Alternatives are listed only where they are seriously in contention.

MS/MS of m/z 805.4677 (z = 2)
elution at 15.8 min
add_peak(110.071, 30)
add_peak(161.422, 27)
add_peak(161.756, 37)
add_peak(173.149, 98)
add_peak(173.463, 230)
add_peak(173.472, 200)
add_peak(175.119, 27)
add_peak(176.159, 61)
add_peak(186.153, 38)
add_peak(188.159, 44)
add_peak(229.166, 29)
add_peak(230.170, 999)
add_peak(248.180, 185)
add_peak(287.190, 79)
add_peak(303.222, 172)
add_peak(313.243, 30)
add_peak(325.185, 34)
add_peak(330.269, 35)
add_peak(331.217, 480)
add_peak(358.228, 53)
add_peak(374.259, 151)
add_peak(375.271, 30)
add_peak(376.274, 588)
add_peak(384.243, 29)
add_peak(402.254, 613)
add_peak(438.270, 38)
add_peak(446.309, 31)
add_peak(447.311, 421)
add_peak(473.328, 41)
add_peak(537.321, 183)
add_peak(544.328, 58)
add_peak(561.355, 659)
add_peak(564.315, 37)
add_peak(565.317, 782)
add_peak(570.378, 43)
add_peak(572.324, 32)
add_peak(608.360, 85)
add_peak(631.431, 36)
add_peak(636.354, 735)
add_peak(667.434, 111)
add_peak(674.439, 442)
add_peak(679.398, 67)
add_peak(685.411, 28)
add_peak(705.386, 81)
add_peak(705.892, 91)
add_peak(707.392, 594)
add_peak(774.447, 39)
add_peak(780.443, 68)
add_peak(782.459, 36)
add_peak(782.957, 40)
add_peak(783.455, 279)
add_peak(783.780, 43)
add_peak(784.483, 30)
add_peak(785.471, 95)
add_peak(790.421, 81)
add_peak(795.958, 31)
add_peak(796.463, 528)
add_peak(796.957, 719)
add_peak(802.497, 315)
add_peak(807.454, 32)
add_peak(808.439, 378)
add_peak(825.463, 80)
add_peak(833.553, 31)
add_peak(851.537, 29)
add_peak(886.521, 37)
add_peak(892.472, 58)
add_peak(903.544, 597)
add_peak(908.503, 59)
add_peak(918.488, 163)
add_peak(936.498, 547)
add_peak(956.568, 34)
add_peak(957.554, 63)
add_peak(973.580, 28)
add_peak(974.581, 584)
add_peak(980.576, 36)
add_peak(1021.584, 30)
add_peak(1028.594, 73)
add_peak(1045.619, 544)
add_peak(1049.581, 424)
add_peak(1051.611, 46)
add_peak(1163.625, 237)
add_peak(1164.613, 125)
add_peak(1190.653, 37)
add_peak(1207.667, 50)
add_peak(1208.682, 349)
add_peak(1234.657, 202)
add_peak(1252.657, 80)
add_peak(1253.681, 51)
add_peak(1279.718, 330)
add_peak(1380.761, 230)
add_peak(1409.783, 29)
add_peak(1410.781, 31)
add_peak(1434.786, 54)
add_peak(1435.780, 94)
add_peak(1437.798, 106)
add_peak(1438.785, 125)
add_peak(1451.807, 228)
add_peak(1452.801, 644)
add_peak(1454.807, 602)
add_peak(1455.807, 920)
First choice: [+229.1629]-TAYAATQINAK[+229.1629] (99%)
Formula: C66[13C]8H122N16[15N]2O21 | Intensity explained: 69% | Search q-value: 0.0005 | Protein match: serine--tRNA ligase (CTHT_0028030, G0S7G2) | Precursor neutral mass: 1608.921 Da | Residues the ladder does not order: none
Peaks accounted for: tag ion (230.170); a1 (303.222); b1 (331.217); a2 (374.259); y1 (376.274); b2-H2O (384.243); b2 (402.254); y2 (447.311); a3 (537.321); y3-NH3 (544.328); y3 (561.355); b3 (565.317); a4 (608.360); b4 (636.354); y4 (674.439); a5 (679.398); b5 (707.392); a6 (780.443); y5-NH3 (785.471); b6-H2O (790.421); p-H2O++ (796.463); p-NH3++ (796.957); y5 (802.497); b6 (808.439); y6-NH3 (886.521); y6 (903.544); a7 (908.503); b7-H2O (918.488); b7 (936.498); y7-H2O (956.568); y7-NH3 (957.554); y7 (974.581); a8 (1021.584); y8-NH3 (1028.594); y8 (1045.619); b8 (1049.581); b9 (1163.625); y9 (1208.682); b10 (1234.657); y10 (1279.718)

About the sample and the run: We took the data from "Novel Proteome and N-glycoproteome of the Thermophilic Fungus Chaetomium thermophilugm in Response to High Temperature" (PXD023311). The sample was taken from Thermochaetoides thermophila. Sample conditions: strain: CGMCC 3.17990; material: mycelium; medium: CCM medium; time: 3 days growth; temperature: 30, 50 and 55 °C mixed in one TMT set; fraction: 16. Proteolysis was carried out with trypsin. MS instrument: Q Exactive Plus | fragmentation: HCD.